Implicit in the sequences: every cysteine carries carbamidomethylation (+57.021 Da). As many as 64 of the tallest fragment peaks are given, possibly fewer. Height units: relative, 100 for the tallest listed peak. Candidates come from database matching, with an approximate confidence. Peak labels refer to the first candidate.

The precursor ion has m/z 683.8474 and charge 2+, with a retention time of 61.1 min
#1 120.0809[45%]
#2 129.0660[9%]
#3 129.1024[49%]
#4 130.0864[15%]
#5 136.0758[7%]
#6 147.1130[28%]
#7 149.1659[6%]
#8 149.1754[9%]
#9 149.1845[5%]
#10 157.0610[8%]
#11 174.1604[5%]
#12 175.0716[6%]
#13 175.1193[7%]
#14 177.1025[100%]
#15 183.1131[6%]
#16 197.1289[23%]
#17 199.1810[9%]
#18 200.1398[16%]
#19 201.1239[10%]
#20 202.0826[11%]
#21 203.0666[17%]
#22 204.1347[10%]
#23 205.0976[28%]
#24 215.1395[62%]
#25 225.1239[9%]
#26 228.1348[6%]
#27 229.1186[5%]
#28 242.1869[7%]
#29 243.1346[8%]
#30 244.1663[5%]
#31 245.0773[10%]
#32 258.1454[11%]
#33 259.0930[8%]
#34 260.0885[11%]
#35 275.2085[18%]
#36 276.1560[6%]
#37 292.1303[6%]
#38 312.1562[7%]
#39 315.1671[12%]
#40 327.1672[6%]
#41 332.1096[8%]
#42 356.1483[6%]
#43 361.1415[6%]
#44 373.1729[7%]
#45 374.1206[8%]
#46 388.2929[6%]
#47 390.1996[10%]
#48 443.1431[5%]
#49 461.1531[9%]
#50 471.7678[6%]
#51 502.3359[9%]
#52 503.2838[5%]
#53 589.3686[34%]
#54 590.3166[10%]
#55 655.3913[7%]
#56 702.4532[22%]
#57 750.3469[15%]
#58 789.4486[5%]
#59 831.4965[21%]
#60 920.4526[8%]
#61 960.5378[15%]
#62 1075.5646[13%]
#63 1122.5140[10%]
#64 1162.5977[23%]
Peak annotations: y(1) +K (147.1130) | y(2) +K (275.2085) | y(3) +L (388.2929) | y(4) +N (502.3359) | y(5) +S (589.3686) | y(6) +I (702.4532) | y(7) +E (831.4965) | y(8) +E (960.5378) | y(9) +D (1075.5646) | y(10) +S (1162.5977) | b(2) +GF (205.0976) | b(3) +S (292.1303) | y(1)-H2O (129.1024) | y(1)-NH3 (130.0864) | y(8)-H2O^2 (471.7678) | a(2) (177.1025) | int(SD-CO) (175.0716) | int(IS-H2O) (183.1131) | int(NL-CO) (200.1398) | int(IS) (201.1239) | int(SN) (202.0826) | int(SD) (203.0666) | int(EI-CO) (215.1395) | int(EI-H2O) (225.1239) | int(NL) (228.1348) | int(LK) (242.1869) | int(EI) (243.1346) | int(DE) (245.0773) | int(EE) (259.0930) | int(ISN) (315.1671) | int(SDE) (332.1096) | int(DEE) (374.1206) | int(SDEE) (461.1531) | imm. F (120.0809)
Putative peptide: GFSDEEISNLKK [0.99]
Mods: none | Formula: C59H95N15O22 | Calculated mass: 1365.6776 Da | Precursor error: +1.9 ppm | Explained intensity: 73% | Protein match: Acyl-[acyl-carrier-protein]--UDP-N-acetylglucosamine O-acyltransferase (lpxA, Q8RFU2) | Organism: Fusobacterium nucleatum | Precursor neutral mass: 1365.680 Da | Stretches of unproven order: G1-F2

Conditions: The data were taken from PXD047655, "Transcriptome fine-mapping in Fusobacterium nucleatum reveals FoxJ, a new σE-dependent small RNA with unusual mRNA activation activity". Material from Fusobacterium nucleatum subsp. nucleatum ATCC 23726 was analysed. Sample conditions: strain: ATCC 23726; material: cells; genome: NZ_CP028109.1. Protease for the digest: trypsin. Peptides were fragmented with HCD and the spectra were recorded on Orbitrap Fusion.